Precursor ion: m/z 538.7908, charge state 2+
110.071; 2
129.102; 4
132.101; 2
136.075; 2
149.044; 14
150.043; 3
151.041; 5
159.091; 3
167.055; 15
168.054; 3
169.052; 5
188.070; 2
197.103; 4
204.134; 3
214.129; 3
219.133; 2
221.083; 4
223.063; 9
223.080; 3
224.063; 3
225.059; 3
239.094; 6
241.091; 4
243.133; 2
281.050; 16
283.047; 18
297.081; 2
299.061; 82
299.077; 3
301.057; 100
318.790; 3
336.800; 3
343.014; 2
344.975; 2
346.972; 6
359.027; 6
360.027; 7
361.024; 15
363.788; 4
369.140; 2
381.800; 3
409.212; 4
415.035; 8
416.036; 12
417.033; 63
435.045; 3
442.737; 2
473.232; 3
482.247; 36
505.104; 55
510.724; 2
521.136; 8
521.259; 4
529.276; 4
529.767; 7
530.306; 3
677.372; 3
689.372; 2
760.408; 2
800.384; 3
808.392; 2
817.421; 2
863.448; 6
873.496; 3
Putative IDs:
1) GRWFGGRQI 90%
Modified residues: none
Mass error: -0.5 ppm
Share of listed intensity explained: 5%
Bond coverage: 5 of 8
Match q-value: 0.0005
Order not shown by the fragments: G1-R2, G5-R7
Peak annotations:
- y1, 132.101
- y5, 530.306
- y6, 677.372
- y7, 863.448
- b2, 214.129
- b7, 817.421
- b7²⁺, 409.212
- y2-NH3, 243.133
- b2-NH3, 197.103
- Imm-W, 159.091

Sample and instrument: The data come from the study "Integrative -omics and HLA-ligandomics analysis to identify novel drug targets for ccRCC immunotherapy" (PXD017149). The sample comes from Homo sapiens. Recorded for this sample: material: tumor tissue; clinical group: clear cell renal cell carcinoma; extract: HLA class I peptides (W6/32 immunoprecipitation). No enzymatic digestion preceded the measurement of these peptides. Instrument: LTQ Orbitrap; fragmentation: HCD.